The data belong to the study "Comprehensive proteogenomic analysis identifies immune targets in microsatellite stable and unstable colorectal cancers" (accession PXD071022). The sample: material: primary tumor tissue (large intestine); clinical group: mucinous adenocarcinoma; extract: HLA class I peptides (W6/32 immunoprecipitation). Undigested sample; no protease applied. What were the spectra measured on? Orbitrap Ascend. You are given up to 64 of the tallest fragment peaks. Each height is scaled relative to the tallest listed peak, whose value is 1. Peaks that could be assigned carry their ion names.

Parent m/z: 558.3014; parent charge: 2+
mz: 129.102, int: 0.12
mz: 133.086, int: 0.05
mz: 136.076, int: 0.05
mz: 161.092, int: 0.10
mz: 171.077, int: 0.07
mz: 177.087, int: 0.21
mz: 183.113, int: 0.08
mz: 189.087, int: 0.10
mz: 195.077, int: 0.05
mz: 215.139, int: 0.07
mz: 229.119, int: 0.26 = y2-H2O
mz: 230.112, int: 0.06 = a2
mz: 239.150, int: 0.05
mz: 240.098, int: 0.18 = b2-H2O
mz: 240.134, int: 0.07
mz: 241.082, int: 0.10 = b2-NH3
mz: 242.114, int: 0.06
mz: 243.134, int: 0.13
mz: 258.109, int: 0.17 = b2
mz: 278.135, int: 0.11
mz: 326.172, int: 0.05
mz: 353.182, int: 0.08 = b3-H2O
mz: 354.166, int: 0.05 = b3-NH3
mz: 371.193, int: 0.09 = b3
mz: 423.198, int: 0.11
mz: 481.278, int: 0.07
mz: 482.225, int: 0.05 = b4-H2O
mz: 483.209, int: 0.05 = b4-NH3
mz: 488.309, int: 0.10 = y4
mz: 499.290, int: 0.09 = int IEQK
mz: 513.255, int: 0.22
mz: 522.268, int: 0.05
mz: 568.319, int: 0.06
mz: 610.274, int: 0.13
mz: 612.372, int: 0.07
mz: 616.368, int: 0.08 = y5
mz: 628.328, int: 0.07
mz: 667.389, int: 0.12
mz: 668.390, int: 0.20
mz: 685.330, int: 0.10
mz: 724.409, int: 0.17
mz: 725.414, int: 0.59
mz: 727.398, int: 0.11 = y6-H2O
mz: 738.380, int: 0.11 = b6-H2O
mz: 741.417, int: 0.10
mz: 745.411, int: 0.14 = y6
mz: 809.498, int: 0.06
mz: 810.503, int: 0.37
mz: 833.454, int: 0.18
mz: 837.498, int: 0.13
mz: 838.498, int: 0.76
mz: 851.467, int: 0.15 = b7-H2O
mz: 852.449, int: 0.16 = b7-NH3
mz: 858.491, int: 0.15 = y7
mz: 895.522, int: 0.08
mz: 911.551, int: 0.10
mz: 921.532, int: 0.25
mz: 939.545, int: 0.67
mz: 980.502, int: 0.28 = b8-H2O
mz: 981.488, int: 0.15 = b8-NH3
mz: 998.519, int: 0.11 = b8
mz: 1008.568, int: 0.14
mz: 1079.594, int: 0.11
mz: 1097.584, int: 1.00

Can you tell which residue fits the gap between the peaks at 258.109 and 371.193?
The spacing comes out at 113.084. That corresponds to leucine or isoleucine (L/I), residue mass 113.084.

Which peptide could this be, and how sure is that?
QEIEQKLEV, 99%
Likely co-fragmented peptide: RPNSLVGITSA, 2+, precursor 557.82. Ions: 177.087: y2, 278.135: y3, 568.319: b5, 667.389: b6, 724.409: b7, 837.498: b8